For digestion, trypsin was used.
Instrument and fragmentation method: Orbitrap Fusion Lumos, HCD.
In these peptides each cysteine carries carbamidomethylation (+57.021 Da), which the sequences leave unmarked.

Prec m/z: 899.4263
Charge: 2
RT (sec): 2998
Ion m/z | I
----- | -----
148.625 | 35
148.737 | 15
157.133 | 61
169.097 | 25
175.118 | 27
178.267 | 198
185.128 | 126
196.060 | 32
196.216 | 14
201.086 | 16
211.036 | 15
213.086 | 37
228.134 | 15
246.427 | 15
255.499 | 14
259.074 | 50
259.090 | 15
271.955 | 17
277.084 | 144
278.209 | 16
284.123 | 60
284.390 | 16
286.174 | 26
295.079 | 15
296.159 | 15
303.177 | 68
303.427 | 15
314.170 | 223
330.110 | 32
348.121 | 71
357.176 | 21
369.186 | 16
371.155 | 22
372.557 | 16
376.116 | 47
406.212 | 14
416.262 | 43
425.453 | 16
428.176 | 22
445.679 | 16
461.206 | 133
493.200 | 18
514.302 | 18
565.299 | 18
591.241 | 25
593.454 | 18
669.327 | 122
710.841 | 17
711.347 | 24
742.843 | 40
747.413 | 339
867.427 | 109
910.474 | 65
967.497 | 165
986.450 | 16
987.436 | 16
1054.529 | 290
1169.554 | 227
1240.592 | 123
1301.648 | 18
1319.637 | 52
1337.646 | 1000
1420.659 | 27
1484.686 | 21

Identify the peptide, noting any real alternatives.
LAEM(+15.99)PADSGYPAYLGAR [99%]

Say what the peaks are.
175.118 [y1], 303.177 [y3], 416.262 [y4], 747.413 [y7], 910.474 [y8], 967.497 [y9], 1054.529 [y10], 1169.554 [y11], 1240.592 [y12], 1337.646 [y13], 669.327 [y13^2], 1484.686 [y14], 742.843 [y14^2], 185.128 [b2], 314.170 [b3], 461.206 [b4], 1319.637 [y13-H2O], 710.841 [y14-CH4SO^2], 296.159 [b3-H2O], 565.299 [b6-CH4SO], 987.436 [b10-CH4SO], 157.133 [a2], 286.174 [a3], 867.427 [precursor-CH4SO^2], 169.097 [internal PA], 201.086 [internal AE], 259.074 [internal EM(+15.99)-H2O], 277.084 [internal EM(+15.99)], 284.123 [internal PAD], 330.110 [internal AEM(+15.99)-H2O], 348.121 [internal AEM(+15.99)], 371.155 [internal PADS], 428.176 [internal PADSG], 591.241 [internal PADSGY], 711.347 [y14-CH4SO^2 isotope]